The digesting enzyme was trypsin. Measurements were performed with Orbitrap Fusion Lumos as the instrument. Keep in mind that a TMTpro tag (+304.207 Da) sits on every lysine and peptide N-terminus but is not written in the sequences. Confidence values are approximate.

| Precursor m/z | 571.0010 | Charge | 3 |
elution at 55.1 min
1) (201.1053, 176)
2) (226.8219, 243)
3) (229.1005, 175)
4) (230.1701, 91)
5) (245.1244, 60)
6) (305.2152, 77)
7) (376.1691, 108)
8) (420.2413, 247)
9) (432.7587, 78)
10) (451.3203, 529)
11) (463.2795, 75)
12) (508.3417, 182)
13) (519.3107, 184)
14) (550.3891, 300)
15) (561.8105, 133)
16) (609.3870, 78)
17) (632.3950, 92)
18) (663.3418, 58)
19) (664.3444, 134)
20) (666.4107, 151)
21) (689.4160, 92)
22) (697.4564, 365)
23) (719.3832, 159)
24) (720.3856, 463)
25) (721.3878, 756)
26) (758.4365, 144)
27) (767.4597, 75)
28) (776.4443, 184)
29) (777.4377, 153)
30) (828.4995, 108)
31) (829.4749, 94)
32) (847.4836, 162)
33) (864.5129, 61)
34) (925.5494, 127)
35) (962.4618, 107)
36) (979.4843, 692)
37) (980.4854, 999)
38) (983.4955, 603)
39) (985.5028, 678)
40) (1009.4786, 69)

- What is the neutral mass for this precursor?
  1709.981 Da, calculated as (m/z − 1.00728) × 3.

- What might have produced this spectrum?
  DVLGSAPTGTGK, very strong

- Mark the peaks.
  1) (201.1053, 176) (n/a)
2) (226.8219, 243) (n/a)
3) (229.1005, 175) (n/a)
4) (230.1701, 91) (n/a)
5) (245.1244, 60) (n/a)
6) (305.2152, 77) (tag ion)
7) (376.1691, 108) (n/a)
8) (420.2413, 247) (b1)
9) (432.7587, 78) (y6^2+)
10) (451.3203, 529) (y1)
11) (463.2795, 75) (n/a)
12) (508.3417, 182) (y2)
13) (519.3107, 184) (b2)
14) (550.3891, 300) (n/a)
15) (561.8105, 133) (n/a)
16) (609.3870, 78) (y3)
17) (632.3950, 92) (b3)
18) (663.3418, 58) (n/a)
19) (664.3444, 134) (n/a)
20) (666.4107, 151) (y4)
21) (689.4160, 92) (b4)
22) (697.4564, 365) (n/a)
23) (719.3832, 159) (n/a)
24) (720.3856, 463) (n/a)
25) (721.3878, 756) (n/a)
26) (758.4365, 144) (b5-18)
27) (767.4597, 75) (y5)
28) (776.4443, 184) (b5)
29) (777.4377, 153) (n/a)
30) (828.4995, 108) (n/a)
31) (829.4749, 94) (b6-18)
32) (847.4836, 162) (b6)
33) (864.5129, 61) (y6)
34) (925.5494, 127) (n/a)
35) (962.4618, 107) (n/a)
36) (979.4843, 692) (n/a)
37) (980.4854, 999) (n/a)
38) (983.4955, 603) (n/a)
39) (985.5028, 678) (n/a)
40) (1009.4786, 69) (n/a)

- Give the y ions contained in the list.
  y1, y2, y3, y4, y5 and y6.